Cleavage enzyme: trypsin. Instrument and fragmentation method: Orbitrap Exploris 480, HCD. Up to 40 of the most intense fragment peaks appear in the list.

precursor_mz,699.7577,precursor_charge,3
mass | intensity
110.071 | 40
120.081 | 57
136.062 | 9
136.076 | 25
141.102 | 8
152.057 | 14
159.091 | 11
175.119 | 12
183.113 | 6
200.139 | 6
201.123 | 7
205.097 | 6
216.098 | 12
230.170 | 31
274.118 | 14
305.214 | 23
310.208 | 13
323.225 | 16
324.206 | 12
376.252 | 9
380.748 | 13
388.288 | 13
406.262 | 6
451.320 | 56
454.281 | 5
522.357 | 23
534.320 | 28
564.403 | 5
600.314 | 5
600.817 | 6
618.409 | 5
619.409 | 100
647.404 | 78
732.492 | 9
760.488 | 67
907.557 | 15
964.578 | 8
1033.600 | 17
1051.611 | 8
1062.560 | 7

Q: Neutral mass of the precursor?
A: The m/z less the proton mass (1.00728), all multiplied by 3, is 2096.251 Da.

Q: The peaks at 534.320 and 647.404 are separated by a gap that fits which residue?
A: The match is leucine or isoleucine (L/I): gap 113.084, residue mass 113.084.

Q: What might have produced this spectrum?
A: [TMTpro]-TQLIFGSVTNIPAK[TMTpro] [99%]

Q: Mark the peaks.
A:
120.081 imm. F
183.113 internal VT-H2O
201.123 internal VT
205.097 internal FG
216.098 internal TN
305.214 tag ion
310.208 y3++
406.262 b1
451.320 y1
522.357 y2
534.320 b2
619.409 y3
647.404 b3
732.492 y4
760.488 b4
907.557 b5
964.578 b6
1033.600 b7-H2O
1051.611 b7

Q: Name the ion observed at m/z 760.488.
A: m/z 760.488 is assigned as b4, that is, the first 4 residues (TQLI), charge 1+.

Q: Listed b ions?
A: b1, b2, b3, b4, b5, b6 and b7.

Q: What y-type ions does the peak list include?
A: y1, y2, y3 and y4.

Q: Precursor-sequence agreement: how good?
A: theoretical_mz=699.7570; error=+1.0 ppm.